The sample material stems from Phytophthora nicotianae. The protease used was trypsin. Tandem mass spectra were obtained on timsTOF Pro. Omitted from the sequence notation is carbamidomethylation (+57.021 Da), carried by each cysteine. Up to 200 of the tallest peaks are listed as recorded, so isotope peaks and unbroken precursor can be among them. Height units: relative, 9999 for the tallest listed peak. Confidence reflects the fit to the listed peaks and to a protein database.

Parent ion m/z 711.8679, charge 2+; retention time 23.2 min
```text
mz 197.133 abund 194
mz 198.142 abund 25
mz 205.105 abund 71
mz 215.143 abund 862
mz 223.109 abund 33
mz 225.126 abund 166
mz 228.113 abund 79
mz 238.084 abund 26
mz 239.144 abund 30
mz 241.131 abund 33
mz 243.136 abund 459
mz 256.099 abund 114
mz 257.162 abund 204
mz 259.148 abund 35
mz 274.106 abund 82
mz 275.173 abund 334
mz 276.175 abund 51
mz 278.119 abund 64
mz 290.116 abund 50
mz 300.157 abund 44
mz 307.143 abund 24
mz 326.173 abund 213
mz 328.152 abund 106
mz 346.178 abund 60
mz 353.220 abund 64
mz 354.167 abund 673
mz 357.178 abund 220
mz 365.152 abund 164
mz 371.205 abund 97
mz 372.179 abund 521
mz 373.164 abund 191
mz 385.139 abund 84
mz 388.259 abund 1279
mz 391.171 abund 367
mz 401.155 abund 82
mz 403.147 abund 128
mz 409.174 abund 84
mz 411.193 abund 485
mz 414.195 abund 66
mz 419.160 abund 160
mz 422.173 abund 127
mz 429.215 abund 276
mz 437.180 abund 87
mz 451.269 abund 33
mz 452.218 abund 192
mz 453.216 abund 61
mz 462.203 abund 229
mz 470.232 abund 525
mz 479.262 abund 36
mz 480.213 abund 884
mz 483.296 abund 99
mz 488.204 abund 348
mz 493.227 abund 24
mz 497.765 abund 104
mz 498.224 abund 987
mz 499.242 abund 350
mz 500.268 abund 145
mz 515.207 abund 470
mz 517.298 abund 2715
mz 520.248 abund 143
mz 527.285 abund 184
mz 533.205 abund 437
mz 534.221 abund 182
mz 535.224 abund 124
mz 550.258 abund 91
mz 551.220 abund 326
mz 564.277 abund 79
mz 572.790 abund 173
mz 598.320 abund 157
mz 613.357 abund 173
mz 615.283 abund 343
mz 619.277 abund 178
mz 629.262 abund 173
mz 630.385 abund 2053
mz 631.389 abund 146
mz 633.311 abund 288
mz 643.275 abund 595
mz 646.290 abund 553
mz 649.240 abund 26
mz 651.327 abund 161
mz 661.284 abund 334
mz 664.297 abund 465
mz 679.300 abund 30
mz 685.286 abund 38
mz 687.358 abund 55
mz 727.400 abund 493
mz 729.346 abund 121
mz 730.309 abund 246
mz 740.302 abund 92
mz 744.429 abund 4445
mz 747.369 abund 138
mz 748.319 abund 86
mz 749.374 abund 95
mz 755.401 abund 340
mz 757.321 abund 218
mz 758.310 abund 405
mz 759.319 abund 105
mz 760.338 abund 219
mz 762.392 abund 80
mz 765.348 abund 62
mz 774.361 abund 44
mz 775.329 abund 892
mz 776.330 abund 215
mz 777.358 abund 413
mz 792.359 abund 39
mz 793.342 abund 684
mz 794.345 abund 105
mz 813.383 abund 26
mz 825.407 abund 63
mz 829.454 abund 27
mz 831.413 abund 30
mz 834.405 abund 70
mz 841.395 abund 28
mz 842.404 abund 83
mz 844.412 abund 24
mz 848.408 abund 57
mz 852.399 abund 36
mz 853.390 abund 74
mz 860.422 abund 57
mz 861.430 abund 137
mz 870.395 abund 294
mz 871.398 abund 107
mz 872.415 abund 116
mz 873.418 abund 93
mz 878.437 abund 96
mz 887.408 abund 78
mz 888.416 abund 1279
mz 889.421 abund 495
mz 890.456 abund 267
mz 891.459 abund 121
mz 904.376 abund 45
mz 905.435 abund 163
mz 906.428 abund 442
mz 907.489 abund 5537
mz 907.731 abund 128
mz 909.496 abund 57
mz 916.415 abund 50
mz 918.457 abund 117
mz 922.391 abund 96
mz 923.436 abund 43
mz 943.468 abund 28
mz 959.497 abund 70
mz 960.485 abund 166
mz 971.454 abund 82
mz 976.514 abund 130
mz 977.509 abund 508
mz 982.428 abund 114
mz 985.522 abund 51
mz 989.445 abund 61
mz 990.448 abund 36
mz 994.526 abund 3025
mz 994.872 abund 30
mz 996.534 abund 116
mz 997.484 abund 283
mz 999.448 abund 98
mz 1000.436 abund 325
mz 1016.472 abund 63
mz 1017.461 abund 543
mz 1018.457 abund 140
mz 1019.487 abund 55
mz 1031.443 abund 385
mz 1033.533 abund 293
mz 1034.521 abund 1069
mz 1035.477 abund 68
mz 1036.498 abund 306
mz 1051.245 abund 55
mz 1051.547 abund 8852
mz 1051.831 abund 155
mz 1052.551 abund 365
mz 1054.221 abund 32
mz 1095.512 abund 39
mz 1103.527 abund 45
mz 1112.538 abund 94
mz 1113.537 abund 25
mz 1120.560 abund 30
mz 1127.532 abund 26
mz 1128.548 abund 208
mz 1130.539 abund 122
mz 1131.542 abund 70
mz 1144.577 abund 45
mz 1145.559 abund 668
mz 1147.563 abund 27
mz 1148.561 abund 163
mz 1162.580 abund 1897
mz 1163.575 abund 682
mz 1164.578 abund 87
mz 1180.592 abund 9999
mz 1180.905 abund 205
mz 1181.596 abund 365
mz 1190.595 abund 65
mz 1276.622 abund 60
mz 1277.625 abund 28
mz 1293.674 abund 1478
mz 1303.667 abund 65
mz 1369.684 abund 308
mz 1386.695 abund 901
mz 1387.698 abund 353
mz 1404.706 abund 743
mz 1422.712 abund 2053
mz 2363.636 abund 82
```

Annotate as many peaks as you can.
275.173 (y2+ +QK) | 388.259 (y3+ +L) | 517.298 (y4+ +E) | 630.385 (y5+ +L) | 744.429 (y6+ +N) | 907.489 (y7+ +Y) | 994.526 (y8+ +S) | 497.765 (y8++) | 1051.547 (y9+ +G) | 1180.592 (y10+ +E) | 1293.674 (y11+ +I) | 243.136 (b2+ +EI) | 372.179 (b3+ +E) | 679.300 (b6+ +GSY) | 793.342 (b7+ +N) | 906.428 (b8+ +L) | 1035.477 (b9+ +E) | 1148.561 (b10+ +L) | 1276.622 (b11+ +Q) | 257.162 (y2-H2O+) | 613.357 (y5-NH3+) | 727.400 (y6-NH3+) | 976.514 (y8-H2O+) | 977.509 (y8-NH3+) | 1033.533 (y9-H2O+) | 1034.521 (y9-NH3+) | 1162.580 (y10-H2O+) | 225.126 (b2-H2O+) | 354.167 (b3-H2O+) | 411.193 (b4-H2O+) | 498.224 (b5-H2O+) | 661.284 (b6-H2O+) | 775.329 (b7-H2O+) | 888.416 (b8-H2O+) | 1017.461 (b9-H2O+) | 1130.539 (b10-H2O+) | 215.143 (a2+) | 765.348 (a7+) | 1120.560 (a10+) | 1422.712 (precursor+) | 274.106 (internal EGS) | 300.157 (internal IEG) | 357.178 (internal NLE) | 276.175 (y2+ isotope) | 631.389 (y5+ isotope) | 776.330 (b7-H2O+ isotope) | 794.345 (b7+ isotope) | 889.421 (b8-H2O+ isotope) | 1018.457 (b9-H2O+ isotope) | 1052.551 (y9+ isotope) | 1131.542 (b10-H2O+ isotope) | 1163.575 (y10-H2O+ isotope) | 1164.578 (y10-H2O+ 2nd isotope) | 1181.596 (y10+ isotope) | 1277.625 (b11+ isotope)

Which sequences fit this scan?
EIEGSYNLELQK, probability 99%

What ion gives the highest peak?
At m/z 1180.592 the ion is y10+, which denotes the last 10 residues (EGSYNLELQK), charge 1+.

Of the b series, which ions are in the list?
b2, b3, b6, b7, b8, b9, b10 and b11.

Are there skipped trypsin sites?
No, none.